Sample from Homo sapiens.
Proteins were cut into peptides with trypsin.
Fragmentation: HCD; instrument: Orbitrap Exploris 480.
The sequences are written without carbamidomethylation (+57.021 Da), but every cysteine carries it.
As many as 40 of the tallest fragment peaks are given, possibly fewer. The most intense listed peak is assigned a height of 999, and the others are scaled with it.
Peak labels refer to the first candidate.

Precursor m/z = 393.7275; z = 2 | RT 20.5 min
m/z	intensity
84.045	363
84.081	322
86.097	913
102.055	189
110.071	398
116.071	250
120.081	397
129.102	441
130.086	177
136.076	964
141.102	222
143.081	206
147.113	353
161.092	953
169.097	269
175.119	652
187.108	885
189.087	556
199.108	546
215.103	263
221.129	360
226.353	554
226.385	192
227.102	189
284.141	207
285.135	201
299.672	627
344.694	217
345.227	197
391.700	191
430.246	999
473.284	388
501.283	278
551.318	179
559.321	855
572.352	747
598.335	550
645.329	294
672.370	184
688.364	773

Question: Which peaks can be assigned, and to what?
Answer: 175.12 = y1 +R | 345.23 = y3 +AV | 473.28 = y4 +Q | 572.35 = y5 +V | 215.10 = b2 +DV | 187.11 = a2 | 84.05 = imm. Q-NH3

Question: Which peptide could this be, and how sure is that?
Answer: DVVQAVR
Posterior probability: 95%

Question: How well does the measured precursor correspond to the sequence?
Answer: Theoretical m/z 393.7271; mass error +1.1 ppm.

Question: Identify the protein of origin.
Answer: 1-phosphatidylinositol 4,5-bisphosphate phosphodiesterase delta-3 (PLCD3, Q8N3E9), residues 409 to 415.

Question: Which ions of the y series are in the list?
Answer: y1, y3, y4 and y5.